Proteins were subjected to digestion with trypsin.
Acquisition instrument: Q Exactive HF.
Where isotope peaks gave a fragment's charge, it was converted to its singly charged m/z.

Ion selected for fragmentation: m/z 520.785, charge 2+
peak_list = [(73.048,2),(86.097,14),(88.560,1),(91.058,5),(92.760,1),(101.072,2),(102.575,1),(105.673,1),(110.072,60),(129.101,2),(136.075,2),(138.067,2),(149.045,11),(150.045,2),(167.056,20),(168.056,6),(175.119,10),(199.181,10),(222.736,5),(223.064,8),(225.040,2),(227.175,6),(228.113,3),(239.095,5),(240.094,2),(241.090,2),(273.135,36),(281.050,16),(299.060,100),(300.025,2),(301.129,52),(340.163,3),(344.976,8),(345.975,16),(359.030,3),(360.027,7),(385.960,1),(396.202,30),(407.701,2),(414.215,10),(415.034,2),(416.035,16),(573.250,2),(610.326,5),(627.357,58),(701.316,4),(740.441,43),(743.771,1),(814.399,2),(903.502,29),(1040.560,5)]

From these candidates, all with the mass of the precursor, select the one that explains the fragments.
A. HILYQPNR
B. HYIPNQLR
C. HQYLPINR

(B)

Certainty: 95%
Peak annotations:
imm. L/I: 86.097
imm. Q: 101.072
imm. H: 110.072
imm. Y: 136.075
y1: 175.119
a2: 273.135
b2: 301.129
internal-PNQ: 340.163
b3-H2O: 396.202
b3: 414.215
y5-NH3: 610.326
y5: 627.357
y6: 740.441
y7: 903.502
p: 1040.560